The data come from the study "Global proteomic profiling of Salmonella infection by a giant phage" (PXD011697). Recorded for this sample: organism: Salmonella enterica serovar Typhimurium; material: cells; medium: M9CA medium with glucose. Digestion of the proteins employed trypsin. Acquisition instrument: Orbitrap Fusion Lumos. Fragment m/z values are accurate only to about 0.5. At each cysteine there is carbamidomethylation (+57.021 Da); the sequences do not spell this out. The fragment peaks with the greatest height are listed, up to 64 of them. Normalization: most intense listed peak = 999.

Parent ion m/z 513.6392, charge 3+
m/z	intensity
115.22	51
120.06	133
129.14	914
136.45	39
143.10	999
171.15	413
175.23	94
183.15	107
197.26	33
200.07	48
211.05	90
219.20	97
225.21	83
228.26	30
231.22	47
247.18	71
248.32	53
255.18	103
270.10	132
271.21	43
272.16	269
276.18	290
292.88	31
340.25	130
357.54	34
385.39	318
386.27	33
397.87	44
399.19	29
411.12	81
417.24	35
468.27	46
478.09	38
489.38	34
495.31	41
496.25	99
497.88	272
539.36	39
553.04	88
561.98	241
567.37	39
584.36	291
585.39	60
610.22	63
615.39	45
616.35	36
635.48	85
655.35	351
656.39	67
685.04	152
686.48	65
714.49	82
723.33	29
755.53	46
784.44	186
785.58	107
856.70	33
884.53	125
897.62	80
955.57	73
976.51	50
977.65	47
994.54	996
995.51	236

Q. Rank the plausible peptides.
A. GLVFKPLEAAQLPR
Probability: 99%

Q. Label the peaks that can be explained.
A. y1 = 175.23, y2 = 272.16, y3 = 385.39, y5 = 584.36, y5++ = 292.88, y6 = 655.35, y7 = 784.44, y8 = 897.62, y9 = 994.54, y9++ = 497.88, y10++ = 561.98, y11++ = 635.48, y12++ = 685.04, b2 = 171.15, b3 = 270.10, b4 = 417.24, b7 = 755.53, b8 = 884.53, b9 = 955.57, y2-NH3 = 255.18, y4-H2O = 495.31, y4-NH3 = 496.25, y5-NH3 = 567.37, y10-H2O++ = 553.04, b4-H2O = 399.19, a2 = 143.10, F immonium = 120.06, y3 M+1 = 386.27, y5 M+1 = 585.39, y6 M+1 = 656.39, y7 M+1 = 785.58, y9 M+1 = 995.51

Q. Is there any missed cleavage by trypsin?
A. Missed cleavages: none.

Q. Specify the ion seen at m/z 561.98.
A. m/z 561.98, ion y10++, the last 10 residues (KPLEAAQLPR), charge 2+.